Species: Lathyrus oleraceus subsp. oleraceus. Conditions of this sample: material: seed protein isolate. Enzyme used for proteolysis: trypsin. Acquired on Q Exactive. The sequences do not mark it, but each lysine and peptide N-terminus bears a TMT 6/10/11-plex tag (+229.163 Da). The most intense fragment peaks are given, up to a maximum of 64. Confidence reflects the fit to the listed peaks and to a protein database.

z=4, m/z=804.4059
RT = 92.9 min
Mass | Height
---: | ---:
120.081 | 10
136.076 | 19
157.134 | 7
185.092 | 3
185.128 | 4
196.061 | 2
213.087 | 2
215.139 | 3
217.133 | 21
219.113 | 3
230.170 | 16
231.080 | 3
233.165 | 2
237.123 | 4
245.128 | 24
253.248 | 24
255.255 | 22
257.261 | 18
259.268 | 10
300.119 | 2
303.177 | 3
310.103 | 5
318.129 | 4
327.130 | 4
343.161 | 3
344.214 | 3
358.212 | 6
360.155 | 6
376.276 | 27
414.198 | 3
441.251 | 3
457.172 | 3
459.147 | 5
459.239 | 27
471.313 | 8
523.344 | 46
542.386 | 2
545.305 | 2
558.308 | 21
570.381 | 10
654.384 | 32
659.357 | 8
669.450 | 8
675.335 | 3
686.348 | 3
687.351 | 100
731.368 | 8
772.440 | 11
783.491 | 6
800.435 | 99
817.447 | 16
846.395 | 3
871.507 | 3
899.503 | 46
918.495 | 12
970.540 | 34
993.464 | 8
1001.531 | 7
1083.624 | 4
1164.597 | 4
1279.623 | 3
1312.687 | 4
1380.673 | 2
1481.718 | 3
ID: NDVELVAINDPFITTDYM(ox)TYMFK (confidence 99%)
Mods: oxidation on M18
Elemental formula: C141[13C]8H226N28[15N]2O44S2
Mass error: -2.3 ppm
Matched intensity: 80%
Species: Pisum sativum
Peak identities:
* 376.276 = y1
* 523.344 = y2
* 654.384 = y3
* 817.447 = y4
* 918.495 = y5
* 344.214 = b1
* 459.239 = b2
* 558.308 = b3
* 687.351 = b4
* 800.435 = b5
* 899.503 = b6
* 970.540 = b7
* 1083.624 = b8
* 1312.687 = b10
* 1001.531 = y6-CH4SO
* 1164.597 = y7-CH4SO
* 1279.623 = y8-CH4SO
* 1380.673 = y9-CH4SO
* 1481.718 = y10-CH4SO
* 659.357 = a4
* 772.440 = a5
* 871.507 = a6
* 157.134 = internal AI-CO
* 185.092 = internal DP-CO
* 185.128 = internal AI
* 213.087 = internal DP
* 215.139 = internal IT
* 217.133 = internal PF-CO
* 245.128 = internal PF
* 300.119 = internal TTD-H2O
* 318.129 = internal TTD
* 327.130 = internal NDP
* 343.161 = internal IND
* 358.212 = internal PFI
* 360.155 = internal DPF
* 414.198 = internal AIND
* 675.335 = internal PFITTD
* 120.081 = imm F
* 136.076 = imm Y
* 230.170 = whole tag